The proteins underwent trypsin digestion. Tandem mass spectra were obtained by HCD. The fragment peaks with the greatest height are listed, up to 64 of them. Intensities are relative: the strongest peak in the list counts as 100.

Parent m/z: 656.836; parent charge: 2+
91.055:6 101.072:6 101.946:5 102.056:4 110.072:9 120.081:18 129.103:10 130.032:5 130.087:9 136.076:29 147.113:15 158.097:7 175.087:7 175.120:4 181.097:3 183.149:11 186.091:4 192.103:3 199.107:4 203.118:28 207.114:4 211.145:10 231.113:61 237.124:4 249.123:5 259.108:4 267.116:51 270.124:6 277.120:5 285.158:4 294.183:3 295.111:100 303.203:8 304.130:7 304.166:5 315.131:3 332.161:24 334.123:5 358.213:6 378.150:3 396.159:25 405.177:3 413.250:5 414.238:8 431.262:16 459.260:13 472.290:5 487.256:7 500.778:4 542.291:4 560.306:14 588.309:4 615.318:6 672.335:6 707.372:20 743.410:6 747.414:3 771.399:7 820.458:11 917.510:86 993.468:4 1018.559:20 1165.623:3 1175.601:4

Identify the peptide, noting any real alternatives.
M(+15.99)FTPLFEQGVK
Assignment confidence: 0.99

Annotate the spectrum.
* 101.072 = immonium Q
* 102.056 = immonium E
* 120.081 = immonium F
* 129.103 = y1-H2O
* 130.087 = y1-NH3
* 147.113 = y1
* 181.097 = internal-TP-H2O
* 183.149 = internal-PL-CO
* 199.107 = internal-TP
* 211.145 = internal-PL
* 231.113 = b2-CH4SO
* 249.123 = internal-FT
* 259.108 = internal-FE-H2O
* 267.116 = a2
* 277.120 = internal-FE
* 285.158 = internal-QGV
* 295.111 = b2
* 303.203 = y3
* 315.131 = internal-EQG
* 332.161 = b3-CH4SO
* 358.213 = internal-PLF
* 378.150 = b3-H2O
* 396.159 = b3
* 405.177 = internal-FEQ
* 413.250 = y4-H2O
* 414.238 = y4-NH3
* 431.262 = y4
* 459.260 = y8^2
* 487.256 = internal-PLFE
* 500.778 = y9-H2O^2
* 542.291 = y5-H2O
* 560.306 = y5
* 615.318 = internal-PLFEQ
* 672.335 = internal-PLFEQG
* 707.372 = y6
* 820.458 = y7
* 917.510 = y8
* 1018.559 = y9
* 1165.623 = y10

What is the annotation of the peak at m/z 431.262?
m/z 431.262, ion y4, the last 4 residues (QGVK), charge 1+.